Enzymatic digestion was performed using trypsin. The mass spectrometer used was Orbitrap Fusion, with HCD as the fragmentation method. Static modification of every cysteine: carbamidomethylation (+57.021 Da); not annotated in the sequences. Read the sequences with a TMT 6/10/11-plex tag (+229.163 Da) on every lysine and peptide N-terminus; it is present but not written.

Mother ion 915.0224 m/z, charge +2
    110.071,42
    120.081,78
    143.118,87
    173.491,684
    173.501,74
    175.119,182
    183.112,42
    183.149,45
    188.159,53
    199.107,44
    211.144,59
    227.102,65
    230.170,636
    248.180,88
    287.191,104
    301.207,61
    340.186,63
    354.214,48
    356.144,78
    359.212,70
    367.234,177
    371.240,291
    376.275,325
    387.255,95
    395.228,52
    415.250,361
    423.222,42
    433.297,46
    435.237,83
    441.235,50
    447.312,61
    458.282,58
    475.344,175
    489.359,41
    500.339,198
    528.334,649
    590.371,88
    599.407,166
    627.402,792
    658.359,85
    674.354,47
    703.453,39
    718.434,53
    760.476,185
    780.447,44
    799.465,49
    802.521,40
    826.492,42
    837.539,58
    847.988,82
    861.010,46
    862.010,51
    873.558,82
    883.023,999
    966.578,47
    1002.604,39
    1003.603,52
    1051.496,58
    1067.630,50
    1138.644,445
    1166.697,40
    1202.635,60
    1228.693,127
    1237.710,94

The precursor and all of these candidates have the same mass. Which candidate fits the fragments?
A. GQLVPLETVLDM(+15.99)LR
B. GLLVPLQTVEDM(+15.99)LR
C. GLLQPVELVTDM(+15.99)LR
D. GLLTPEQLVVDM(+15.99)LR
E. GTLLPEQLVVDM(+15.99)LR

Best fit: A

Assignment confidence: confident
Interpreted peaks: 883.023 = precursor-CH4SO++, 627.402 = b4, 528.334 = b3, 230.170 = tag ion, 1138.644 = y10-CH4SO, 415.250 = b2, 371.240 = y3-CH4SO, 500.339 = a3, 175.119 = y1, 599.407 = a4, 287.191 = b1, 387.255 = a2, 1237.710 = y11-CH4SO, 435.237 = y3, 340.186 = int PLE, 1202.635 = y10, 837.539 = b6, 441.235 = int PLET, 1067.630 = b8, 799.465 = y7-CH4SO, 966.578 = b7, 1166.697 = b9